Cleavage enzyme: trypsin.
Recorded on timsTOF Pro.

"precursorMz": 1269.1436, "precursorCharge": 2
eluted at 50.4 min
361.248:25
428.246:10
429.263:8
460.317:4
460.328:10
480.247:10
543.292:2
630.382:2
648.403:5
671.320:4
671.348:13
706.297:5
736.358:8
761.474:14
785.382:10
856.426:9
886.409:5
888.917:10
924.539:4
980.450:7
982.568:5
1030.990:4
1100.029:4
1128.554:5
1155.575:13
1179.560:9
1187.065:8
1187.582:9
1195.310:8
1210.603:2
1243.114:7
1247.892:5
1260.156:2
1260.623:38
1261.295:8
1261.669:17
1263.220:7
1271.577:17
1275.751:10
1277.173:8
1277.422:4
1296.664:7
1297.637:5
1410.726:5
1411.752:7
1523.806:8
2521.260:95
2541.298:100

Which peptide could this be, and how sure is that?
  QVLSNENTQLNSNNGYLSTVTIK | 0.99

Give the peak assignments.
361.248,y3
428.246,b4
460.317,y4
630.382,y6-H2O
648.403,y6
671.348,b6
761.474,y7
785.382,b7
924.539,y8
1155.575,y21²⁺
1260.156,precursor-H2O²⁺
1260.623,precursor-NH3²⁺
1296.664,y12
1410.726,y13
1523.806,y14

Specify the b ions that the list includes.
b4, b6 and b7.

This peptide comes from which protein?
Complement C3 (C3, Q2UVX4), residues 67 to 89.